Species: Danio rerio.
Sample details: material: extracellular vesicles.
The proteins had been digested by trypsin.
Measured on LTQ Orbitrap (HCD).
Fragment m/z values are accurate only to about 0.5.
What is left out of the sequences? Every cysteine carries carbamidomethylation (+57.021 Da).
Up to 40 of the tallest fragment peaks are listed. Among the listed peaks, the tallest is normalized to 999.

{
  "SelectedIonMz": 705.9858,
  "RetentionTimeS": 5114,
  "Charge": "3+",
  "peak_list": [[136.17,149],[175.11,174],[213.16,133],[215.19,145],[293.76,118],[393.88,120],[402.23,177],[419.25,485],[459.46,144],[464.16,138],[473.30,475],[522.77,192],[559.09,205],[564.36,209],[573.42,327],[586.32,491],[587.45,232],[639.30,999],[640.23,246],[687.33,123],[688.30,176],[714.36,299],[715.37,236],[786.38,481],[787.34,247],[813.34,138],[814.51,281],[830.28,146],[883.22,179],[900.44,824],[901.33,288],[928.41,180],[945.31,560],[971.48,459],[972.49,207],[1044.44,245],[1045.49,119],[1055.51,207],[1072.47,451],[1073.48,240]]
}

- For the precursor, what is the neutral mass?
  It comes to 2114.936 Da, via (m/z − 1.00728) × 3.

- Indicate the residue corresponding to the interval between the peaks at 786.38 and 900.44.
  The step is 114.06; asparagine (N) has residue mass 114.04 and matches it.

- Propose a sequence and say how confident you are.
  {"CPDKDDVDVTANFGYPFR": "99%"}

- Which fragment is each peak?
  136.17 → imm(Y)
175.11 → y1
393.88 → y6++
402.23 → y3-NH3
419.25 → y3
473.30 → b8++
522.77 → b9++
564.36 → b10-H2O++ or y4-H2O
573.42 → b10++
586.32 → y10++
639.30 → y5
640.23 → y5 iso1
786.38 → y6
787.34 → y6 iso1
813.34 → b7-NH3
830.28 → b7
900.44 → y7
901.33 → y7 iso1
928.41 → b8-NH3
945.31 → b8
971.48 → y8
972.49 → y8 iso1
1044.44 → b9
1045.49 → b9 iso1
1055.51 → y9-NH3
1072.47 → y9
1073.48 → y9 iso1